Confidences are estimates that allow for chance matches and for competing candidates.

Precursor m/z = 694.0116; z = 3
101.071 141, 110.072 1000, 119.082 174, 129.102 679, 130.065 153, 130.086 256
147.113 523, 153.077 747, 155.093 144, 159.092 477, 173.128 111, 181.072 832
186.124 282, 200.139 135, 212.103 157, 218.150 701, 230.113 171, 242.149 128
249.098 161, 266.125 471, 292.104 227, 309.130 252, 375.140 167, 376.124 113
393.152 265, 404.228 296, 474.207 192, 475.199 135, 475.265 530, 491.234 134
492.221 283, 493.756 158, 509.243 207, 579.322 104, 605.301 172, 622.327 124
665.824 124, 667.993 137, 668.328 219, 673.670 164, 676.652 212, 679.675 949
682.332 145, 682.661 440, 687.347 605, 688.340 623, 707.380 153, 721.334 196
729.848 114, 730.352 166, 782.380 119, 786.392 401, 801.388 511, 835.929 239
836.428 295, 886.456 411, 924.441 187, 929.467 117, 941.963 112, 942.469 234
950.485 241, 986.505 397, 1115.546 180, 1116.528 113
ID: (+43.01)-HQTVLQNTEGKNPDAWAK
Match confidence: 85%
PTMs: carbamylation on the N-terminus
Molecular formula: C89H138N28O30
Theoretical neutral mass: 2079.0134 Da
Backbone bonds with an ion: 14 of 17
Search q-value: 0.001
Protein match: Serotransferrin (TF, F7DHR8)
Location: 554-571
Protein's organism: Macaca mulatta
Measured neutral mass: 2079.013 Da
Fragment matches: immonium Q 101.071 | immonium H 110.072 | y1-H2O 129.102 | y1-NH3 130.086 | y1 147.113 | a1 153.077 | immonium W 159.092 | b1 181.072 | int(GK) 186.124 | y2-H2O 200.139 | int(NP) 212.103 | y2 218.150 | int(QT) 230.113 | int(LQ) 242.149 | b2-NH3 292.104 | b2 309.130 | b3-NH3 393.152 | y3 404.228 | y4 475.265 | b4-H2O 491.234 | b4-NH3 492.221 | y9(2+) 493.756 | b4 509.243 | b5-NH3 605.301 | b5 622.327 | y12(2+) 665.824 | y6 687.347 | prec-NH3(3+) 688.340 | y13-NH3(2+) 721.334 | y13(2+) 729.848 | y13(2+) iso1 730.352 | y14(2+) 786.392 | y7 801.388 | y15(2+) 835.929 | y15(2+) iso1 836.428 | y16(2+) 886.456 | y17-NH3(2+) 941.963 | y17-NH3(2+) iso1 942.469 | y17(2+) 950.485 | y9 986.505 | y10 1115.546

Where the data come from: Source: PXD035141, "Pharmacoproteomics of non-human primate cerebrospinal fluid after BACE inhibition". Derived from Macaca mulatta. Recorded for this sample: material: cerebrospinal fluid. The peptides come from proteins digested with trypsin. Data were collected with HCD fragmentation on Q Exactive.